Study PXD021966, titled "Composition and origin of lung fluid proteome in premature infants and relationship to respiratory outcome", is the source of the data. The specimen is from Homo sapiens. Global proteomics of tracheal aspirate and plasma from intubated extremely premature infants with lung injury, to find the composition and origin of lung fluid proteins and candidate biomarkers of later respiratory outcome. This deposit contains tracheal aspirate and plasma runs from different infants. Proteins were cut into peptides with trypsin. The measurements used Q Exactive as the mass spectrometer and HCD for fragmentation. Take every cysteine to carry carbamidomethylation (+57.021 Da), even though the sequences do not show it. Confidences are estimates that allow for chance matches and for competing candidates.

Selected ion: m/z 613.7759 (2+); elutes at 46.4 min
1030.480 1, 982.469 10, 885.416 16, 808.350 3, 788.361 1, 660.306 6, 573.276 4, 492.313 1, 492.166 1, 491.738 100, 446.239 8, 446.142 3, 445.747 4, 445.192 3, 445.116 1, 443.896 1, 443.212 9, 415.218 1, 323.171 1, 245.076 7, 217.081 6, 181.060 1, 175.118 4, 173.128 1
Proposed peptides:
  DEPPQSPWDR [0.99]
Theoretical neutral mass: 1225.5364 Da; Mass error: +0.7 ppm; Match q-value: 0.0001; Measured neutral mass: 1225.537 Da; Specificity: one end was not made by the enzyme; Stretches of unproven order: D1-E2, P7-D9
Assignments:
175.12: y1
573.28: y4
660.31: y5
788.36: y6
885.42: y7
443.21: y7(2+)
982.47: y8
491.74: y8(2+)
245.08: b2
217.08: a2
323.17: int PPQ